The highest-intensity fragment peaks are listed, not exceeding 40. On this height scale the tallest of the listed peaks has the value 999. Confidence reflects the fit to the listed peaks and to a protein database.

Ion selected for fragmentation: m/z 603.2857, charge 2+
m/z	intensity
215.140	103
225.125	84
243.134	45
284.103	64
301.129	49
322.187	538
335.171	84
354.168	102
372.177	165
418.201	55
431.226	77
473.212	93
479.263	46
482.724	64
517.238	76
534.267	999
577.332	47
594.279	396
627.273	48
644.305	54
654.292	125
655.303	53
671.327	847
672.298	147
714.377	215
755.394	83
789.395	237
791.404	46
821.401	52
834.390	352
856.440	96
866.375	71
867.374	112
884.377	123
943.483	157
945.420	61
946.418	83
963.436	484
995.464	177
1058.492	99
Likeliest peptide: EIEYHPDFR
Posterior probability: 0.99
Next best: none
Modifications: none; Chemical formula: C55H76N14O17; Theoretical neutral mass: 1204.5513 Da; Precursor mass error: +4.6 ppm; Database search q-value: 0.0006; Observed mass: 1204.557 Da; Order not shown by the fragments: E1-I2, P6-D7, F8-R9
Peaks accounted for:
215.140 a(2)
225.125 b(2)-H2O
243.134 b(2)
301.129 int(YH)
322.187 y(2)
354.168 b(3)-H2O
372.177 b(3)
473.212 y(7)-H2O 2+
534.267 y(4)
594.279 parent-H2O 2+
644.305 a(5)
654.292 b(5)-H2O
671.327 y(5)
672.298 b(5)
834.390 y(6)
866.375 b(7)-H2O
884.377 b(7)
945.420 y(7)-H2O
963.436 y(7)

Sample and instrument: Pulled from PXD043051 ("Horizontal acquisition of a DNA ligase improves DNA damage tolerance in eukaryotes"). The sample material stems from Adineta vaga. Conditions of this sample: material: whole animal soluble protein extract. Proteins were proteolysed with trypsin. Tandem mass spectra were obtained on timsTOF Pro.